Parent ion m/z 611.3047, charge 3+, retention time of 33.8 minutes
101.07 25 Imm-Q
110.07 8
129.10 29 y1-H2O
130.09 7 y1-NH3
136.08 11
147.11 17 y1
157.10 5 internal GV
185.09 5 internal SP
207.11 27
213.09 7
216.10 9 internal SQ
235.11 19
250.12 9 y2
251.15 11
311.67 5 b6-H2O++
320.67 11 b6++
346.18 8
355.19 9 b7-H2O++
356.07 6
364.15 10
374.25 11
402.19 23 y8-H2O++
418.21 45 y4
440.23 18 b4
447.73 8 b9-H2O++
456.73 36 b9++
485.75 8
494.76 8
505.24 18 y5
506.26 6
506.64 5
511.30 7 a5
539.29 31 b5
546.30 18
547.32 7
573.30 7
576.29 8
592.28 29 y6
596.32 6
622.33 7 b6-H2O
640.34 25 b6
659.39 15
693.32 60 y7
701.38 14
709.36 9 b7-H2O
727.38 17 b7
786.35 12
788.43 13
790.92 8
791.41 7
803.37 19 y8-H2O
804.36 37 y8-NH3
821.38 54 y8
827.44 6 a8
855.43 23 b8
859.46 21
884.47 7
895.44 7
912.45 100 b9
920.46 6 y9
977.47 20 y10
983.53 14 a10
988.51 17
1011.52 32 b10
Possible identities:
1) RGPEVTSQGVQTSSPACK (confidence 99%)
Chemical formula: C74H126N24O28S; Precursor mass error: +1.6 ppm; Explained intensity: 72%; Bonds covered: 13 of 17; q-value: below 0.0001; Protein match: Ataxin-2 (Atxn2, O70305); Measured neutral mass: 1830.892 Da

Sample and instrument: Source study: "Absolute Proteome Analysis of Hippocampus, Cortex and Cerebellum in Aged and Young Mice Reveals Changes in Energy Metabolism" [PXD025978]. In terms of species, the sample is from Mus musculus. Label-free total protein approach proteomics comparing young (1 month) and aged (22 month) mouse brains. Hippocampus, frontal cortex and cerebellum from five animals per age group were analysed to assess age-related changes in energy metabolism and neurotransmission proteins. Conditions of this sample: strain: C57BL/10J; extract: SDS lysate, MED FASP LysC and trypsin digest. Proteins were digested with trypsin. Which instrument and fragmentation? Q Exactive HF and HCD.